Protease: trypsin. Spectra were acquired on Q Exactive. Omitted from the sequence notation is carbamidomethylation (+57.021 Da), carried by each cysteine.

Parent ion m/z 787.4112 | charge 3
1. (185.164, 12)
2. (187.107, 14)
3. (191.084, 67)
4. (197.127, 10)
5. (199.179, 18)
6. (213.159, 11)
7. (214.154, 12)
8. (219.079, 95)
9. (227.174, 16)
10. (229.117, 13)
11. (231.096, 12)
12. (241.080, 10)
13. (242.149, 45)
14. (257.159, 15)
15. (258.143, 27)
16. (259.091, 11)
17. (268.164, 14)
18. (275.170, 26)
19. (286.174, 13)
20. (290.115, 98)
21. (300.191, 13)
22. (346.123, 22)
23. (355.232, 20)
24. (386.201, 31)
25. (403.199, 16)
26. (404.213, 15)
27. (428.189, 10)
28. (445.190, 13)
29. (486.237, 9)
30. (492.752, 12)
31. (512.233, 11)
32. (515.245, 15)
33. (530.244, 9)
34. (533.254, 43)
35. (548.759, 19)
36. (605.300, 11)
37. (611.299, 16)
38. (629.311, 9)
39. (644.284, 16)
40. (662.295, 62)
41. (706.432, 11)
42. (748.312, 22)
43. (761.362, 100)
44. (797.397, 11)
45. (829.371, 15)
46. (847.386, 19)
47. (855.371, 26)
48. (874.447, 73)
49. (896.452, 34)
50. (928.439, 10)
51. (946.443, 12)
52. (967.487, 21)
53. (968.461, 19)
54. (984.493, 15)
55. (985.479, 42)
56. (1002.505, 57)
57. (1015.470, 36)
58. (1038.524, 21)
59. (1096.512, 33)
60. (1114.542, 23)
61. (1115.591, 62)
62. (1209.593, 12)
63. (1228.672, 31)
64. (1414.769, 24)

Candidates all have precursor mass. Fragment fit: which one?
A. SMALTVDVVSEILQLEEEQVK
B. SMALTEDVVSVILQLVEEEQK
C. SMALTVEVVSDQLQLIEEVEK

Result: B, SMALTEDVVSVILQLVEEEQK.

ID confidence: 99%
Peak labels: 275.170 = y(2), 404.213 = y(3), 533.254 = y(4), 662.295 = y(5), 761.362 = y(6), 874.447 = y(7), 1002.505 = y(8), 1115.591 = y(9), 1228.672 = y(10), 1414.769 = y(12), 219.079 = b(2), 290.115 = b(3), 403.199 = b(4), 748.312 = b(7), 847.386 = b(8), 946.443 = b(9), 257.159 = y(2)-H2O, 258.143 = y(2)-NH3, 386.201 = y(3)-H2O, 515.245 = y(4)-H2O, 644.284 = y(5)-H2O, 984.493 = y(8)-H2O, 985.479 = y(8)-NH3, 492.752 = y(8)-H2O^2+, 486.237 = b(5)-H2O, 829.371 = b(8)-H2O, 928.439 = b(9)-H2O, 1015.470 = b(10)-H2O, 1114.542 = b(11)-H2O, 191.084 = a(2), 185.164 = VI-CO internal, 187.107 = VS internal, 199.179 = IL-CO internal, 213.159 = VI internal, 214.154 = LQ-CO internal, 227.174 = IL internal, 229.117 = VE internal, 231.096 = TE internal, 241.080 = EE-H2O internal, 242.149 = LQ internal, 259.091 = EE internal, 268.164 = ALT-H2O internal, 286.174 = ALT internal, 300.191 = SVI internal, 346.123 = TED internal, 355.232 = ILQ internal, 445.190 = TEDV internal